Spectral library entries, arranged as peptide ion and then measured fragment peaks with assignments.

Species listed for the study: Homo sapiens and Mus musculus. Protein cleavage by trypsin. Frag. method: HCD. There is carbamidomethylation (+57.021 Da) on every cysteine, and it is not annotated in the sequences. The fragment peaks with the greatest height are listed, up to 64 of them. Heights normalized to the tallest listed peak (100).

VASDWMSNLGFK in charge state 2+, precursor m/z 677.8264
110.0712 49
113.0709 7
120.0806 98 = imm(F)
129.1020 32 = y1-18
130.0652 7
130.0863 13 = y1-17
136.0754 28
143.1177 83 = a2
147.1126 21 = y1
159.0762 12 = internal AS
159.0918 44 = imm(W)
171.1126 79 = b2
175.1194 17
187.0707 6
197.1290 8
199.1803 5
201.1234 9
215.1383 8
233.1650 8
244.1655 6
256.0932 5
258.1443 11 = b3
283.1410 8
294.1821 9 = y2
348.1678 6
351.2020 24 = y3
355.1624 7 = b4-18
373.1724 10 = b4
389.1442 13 = internal SDW
432.1931 7
460.1835 6 = internal ASDW
464.2899 13 = y4
483.2311 11 = y8-17(2+)
504.3148 5
531.2595 8
570.3184 6
578.3344 11 = y5
614.3423 6
619.2924 6 = y11-18(2+)
632.2938 6
642.3588 15
644.8256 9
665.3604 74 = y6
666.3508 6
727.3803 7
741.4263 8
754.8765 5
770.8945 6
772.4660 17
776.4335 8
776.9538 10
777.4619 10
796.4016 94 = y7
827.4316 7
844.4255 6
860.4704 6
900.5246 9
924.4869 11
925.4907 13
982.4815 59 = y8
1037.5829 6
1097.5072 38 = y9
1184.5397 100 = y10
1255.5767 38 = y11
Estimated confidence: near certain